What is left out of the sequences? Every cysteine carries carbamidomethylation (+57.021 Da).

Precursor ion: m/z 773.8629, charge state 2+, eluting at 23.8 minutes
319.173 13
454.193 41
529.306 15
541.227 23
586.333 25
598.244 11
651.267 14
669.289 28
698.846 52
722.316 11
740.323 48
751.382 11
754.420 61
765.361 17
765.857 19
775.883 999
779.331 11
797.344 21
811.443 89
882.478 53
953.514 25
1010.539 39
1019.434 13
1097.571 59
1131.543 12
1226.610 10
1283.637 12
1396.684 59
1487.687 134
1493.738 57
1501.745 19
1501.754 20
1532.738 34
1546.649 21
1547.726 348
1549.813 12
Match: DLVEAGADNTDNANK (60%); anything else (40%)
Neutral mass: 1545.711 Da
Identified fragments: y10 (1019.434)

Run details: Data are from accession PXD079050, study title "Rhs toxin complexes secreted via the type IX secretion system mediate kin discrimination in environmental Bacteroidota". The sample comes from Chryseobacterium nematophagum. Sample details: material: culture supernatant (secreted proteins); time: overnight culture; extract: TCA precipitation. Protease used: trypsin. The instrument used was timsTOF HT.